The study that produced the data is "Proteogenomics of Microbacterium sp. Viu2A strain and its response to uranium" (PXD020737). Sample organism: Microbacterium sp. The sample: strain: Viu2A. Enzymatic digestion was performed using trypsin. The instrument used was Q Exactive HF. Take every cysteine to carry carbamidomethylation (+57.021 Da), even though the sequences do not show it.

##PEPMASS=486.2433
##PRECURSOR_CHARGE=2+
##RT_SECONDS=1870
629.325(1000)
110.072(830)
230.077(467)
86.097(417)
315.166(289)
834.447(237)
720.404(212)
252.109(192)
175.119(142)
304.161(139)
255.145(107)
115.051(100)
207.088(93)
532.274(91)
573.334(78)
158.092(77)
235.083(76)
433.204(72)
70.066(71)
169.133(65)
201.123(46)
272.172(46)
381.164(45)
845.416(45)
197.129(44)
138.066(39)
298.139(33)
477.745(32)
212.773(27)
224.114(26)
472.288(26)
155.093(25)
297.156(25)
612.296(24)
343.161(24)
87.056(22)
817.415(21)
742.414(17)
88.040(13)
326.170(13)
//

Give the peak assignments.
{"immonium P": 70.066, "immonium L/I": 86.097, "a2": 87.056, "immonium D": 88.040, "b2": 115.051, "y1-NH3": 158.092, "int(PV-CO)": 169.133, "y1": 175.119, "int(PV)": 197.129, "b3": 230.077, "y2": 304.161, "y5(2+)": 315.166, "int(DLP)": 326.170, "b4": 343.161, "y3": 433.204, "y4": 532.274, "y5-NH3": 612.296, "y5": 629.325, "y6": 742.414}

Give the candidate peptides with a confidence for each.
GGDLPVEER, probability 99%
Probable co-eluting peptide: HNFTSIPR (2+, m/z 486.26): b2 252.109, y2 272.172, y4 472.288, y5 573.334, y6 720.404, y7 834.447